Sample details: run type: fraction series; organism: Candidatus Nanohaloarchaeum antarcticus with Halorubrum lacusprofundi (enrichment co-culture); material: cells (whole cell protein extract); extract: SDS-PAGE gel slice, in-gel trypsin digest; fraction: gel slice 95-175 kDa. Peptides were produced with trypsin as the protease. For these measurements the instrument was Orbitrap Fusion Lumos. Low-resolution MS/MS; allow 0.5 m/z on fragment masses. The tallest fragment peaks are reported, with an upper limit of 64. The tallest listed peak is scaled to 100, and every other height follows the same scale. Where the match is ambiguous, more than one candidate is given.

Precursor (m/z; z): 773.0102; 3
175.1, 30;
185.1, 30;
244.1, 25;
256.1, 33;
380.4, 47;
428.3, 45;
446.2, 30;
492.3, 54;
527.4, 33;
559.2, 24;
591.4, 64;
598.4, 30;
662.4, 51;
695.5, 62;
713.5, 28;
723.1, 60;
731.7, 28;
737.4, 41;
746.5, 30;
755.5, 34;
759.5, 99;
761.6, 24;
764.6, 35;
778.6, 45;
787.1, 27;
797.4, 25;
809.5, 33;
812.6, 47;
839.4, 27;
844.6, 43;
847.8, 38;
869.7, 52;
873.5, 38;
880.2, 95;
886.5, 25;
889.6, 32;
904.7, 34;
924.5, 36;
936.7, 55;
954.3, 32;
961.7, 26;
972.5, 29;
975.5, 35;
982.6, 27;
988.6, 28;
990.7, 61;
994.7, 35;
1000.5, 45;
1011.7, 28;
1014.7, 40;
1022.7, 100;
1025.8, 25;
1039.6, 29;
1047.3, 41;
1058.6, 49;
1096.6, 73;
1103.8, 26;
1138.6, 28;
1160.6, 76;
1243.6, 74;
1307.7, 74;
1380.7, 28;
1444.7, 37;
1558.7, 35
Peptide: DSAGDIADQHFGDDNPAVVM[Oxidation]AR
Reliability: 99%
PTMs: oxidation on M20
Formula: C95H145N29O37S
Backbone bonds with an ion: 15 of 21
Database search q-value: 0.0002
Observed mass: 2316.009 Da
Order not fixed by the main ion series: D1-A3, G4-D5, V19-R22
What each peak is: 492.3 y4, 591.4 y5 +V, 662.4 y6 +A, 759.5 y7 +P, 380.4 y7^2+, 873.5 y8 +N, 988.6 y9 +D, 1103.8 y10 +D, 1160.6 y11 +G, 1307.7 y12 +F, 1444.7 y13 +H, 787.1 y14^2+ +Q, 844.6 y15^2+ +D, 880.2 y16^2+ +A, 936.7 y17^2+ +I, 1022.7 y19^2+ +GD, 446.2 b5, 559.2 b6 +I, 1558.7 b15, 185.1 b2-18, 256.1 b3-18, 175.1 y1 or a2, 723.1 y13^2+ or b14^2+